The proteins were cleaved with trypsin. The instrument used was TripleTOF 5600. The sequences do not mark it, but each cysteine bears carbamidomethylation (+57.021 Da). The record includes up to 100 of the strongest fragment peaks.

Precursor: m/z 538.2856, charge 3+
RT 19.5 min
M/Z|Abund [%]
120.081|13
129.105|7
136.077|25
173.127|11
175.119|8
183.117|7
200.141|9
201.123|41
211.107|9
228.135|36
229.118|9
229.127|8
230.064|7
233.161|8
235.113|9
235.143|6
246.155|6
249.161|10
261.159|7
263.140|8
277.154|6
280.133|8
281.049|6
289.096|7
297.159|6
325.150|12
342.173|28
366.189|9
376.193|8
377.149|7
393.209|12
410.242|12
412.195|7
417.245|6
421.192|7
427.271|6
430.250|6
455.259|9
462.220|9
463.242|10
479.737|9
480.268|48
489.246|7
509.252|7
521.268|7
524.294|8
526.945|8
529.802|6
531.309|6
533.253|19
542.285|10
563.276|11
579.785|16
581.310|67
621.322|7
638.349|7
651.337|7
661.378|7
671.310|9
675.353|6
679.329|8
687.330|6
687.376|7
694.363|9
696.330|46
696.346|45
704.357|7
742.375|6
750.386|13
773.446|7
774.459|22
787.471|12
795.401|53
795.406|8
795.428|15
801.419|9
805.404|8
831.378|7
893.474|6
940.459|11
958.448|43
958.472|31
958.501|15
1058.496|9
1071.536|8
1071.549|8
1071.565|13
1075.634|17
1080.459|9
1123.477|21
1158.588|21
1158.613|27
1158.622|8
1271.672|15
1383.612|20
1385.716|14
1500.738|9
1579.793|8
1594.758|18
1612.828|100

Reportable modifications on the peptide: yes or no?
No modifications to list.

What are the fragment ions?
175.12 (y1), 246.16 (y2), 480.27 (y4), 581.31 (y5), 696.35 (y6), 795.41 (y7), 958.47 (y8), 479.74 (y8++), 1071.57 (y9), 1158.59 (y10), 1271.67 (y11), 1385.72 (y12), 750.39 (y13++), 228.14 (b2), 342.17 (b3), 455.26 (b4), 542.29 (b5), 229.13 (y2-NH3), 366.19 (y3-NH3), 463.24 (y4-NH3), 679.33 (y6-NH3), 940.46 (y8-H2O), 211.11 (b2-NH3), 325.15 (b3-NH3), 638.35 (b6-NH3), 801.42 (b7-NH3), 675.35 (b12-H2O++), 200.14 (a2), 136.08 (imm Y)

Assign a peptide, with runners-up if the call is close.
LNNLSLYVDTPHAR (prob. 0.99)